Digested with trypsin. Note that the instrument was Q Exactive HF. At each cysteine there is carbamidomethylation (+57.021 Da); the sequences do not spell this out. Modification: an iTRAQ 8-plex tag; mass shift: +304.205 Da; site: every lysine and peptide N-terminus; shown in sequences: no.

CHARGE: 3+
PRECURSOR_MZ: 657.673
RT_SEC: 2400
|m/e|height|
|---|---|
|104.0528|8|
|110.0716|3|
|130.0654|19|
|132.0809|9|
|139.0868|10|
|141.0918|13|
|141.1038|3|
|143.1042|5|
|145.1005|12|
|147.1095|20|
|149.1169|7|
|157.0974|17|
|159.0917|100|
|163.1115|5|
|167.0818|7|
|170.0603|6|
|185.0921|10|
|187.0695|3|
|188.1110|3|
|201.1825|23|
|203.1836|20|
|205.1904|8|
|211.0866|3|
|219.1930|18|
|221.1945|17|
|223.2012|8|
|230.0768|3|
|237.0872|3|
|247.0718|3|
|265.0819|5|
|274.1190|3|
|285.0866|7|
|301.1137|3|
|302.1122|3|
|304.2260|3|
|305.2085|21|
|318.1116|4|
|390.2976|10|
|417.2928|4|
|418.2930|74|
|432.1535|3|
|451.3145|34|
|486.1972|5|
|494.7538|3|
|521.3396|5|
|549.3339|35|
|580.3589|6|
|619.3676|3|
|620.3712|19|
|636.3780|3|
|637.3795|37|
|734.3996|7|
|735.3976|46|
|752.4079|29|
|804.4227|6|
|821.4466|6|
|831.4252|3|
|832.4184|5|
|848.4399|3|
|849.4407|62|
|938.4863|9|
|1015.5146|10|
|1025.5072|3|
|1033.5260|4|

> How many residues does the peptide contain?
It contains 12 residues.

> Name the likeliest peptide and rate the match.
* IMADNPSWDGEK | very high, 99%

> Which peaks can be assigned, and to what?
451.3145 = y1 +K, 580.3589 = y2 +E, 637.3795 = y3 +G, 752.4079 = y4 +D, 938.4863 = y5 +W, 1025.5072 = y6 +S, 418.2930 = b1 +I, 549.3339 = b2 +M, 620.3712 = b3 +A, 735.3976 = b4 +D, 849.4407 = b5 +N, 1033.5260 = b7 +PS, 619.3676 = y3-H2O, 734.3996 = y4-H2O, 831.4252 = b5-H2O, 832.4184 = b5-NH3, 1015.5146 = b7-H2O, 390.2976 = a1, 521.3396 = a2, 821.4466 = a5, 157.0974 = PS-CO internal, 167.0818 = PS-H2O internal, 185.0921 = PS internal, 187.0695 = AD internal, 230.0768 = DN internal, 274.1190 = SW internal, 301.1137 = ADN internal, 302.1122 = WD internal, 318.1116 = MAD internal, 432.1535 = MADN internal, 486.1972 = PSWD internal, 104.0528 = immonium M, 159.0917 = immonium W, 305.2085 = whole tag